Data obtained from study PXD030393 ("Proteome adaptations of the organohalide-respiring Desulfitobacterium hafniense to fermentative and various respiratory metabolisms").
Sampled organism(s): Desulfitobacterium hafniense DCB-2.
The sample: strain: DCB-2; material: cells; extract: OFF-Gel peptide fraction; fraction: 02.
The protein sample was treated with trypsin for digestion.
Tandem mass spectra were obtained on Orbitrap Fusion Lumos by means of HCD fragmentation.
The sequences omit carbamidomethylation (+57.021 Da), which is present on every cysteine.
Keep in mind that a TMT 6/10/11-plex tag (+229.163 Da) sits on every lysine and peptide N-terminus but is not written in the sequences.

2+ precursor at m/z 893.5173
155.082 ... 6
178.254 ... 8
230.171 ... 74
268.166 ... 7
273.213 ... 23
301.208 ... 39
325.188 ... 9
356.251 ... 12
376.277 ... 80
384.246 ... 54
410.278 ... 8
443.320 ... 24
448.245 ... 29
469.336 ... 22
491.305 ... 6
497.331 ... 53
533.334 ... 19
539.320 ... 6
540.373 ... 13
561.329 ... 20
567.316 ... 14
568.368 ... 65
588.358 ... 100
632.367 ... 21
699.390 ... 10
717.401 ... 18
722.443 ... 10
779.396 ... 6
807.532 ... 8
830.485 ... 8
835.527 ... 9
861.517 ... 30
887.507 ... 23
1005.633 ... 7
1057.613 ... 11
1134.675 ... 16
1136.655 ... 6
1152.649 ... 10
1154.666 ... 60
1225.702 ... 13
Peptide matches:
1) AM(+15.99)IAPGLGLEPDK [0.99]
Chemical formula: C74[13C]8H138N16[15N]2O23S | Calculated mass: 1785.0112 Da | Precursor mass error: +4.9 ppm | Explained intensity: 88% | Backbone bonds with an ion: 11 of 12 | Protein: Aldehyde oxidase and xanthine dehydrogenase molybdopterin binding (Dhaf_3146, B8G1B6)
Ions assigned: 376.277: y1, 491.305: y2, 588.358: y3, 717.401: y4, 830.485: y5, 887.507: y6, 1057.613: y8, 1154.666: y9, 1225.702: y10, 301.208: b1, 448.245: b2, 561.329: b3, 632.367: b4, 699.390: y4-H2O, 1136.655: y9-H2O, 384.246: b2-CH4SO, 497.331: b3-CH4SO, 568.368: b4-CH4SO, 722.443: b6-CH4SO, 835.527: b7-CH4SO, 1005.633: b9-CH4SO, 1134.675: b10-CH4SO, 273.213: a1, 533.334: a3, 861.517: precursor-CH4SO++, 155.082: int. PG, 268.166: int. PGL, 325.188: int. PGLG, 567.316: int. PGLGLE, 230.171: intact tag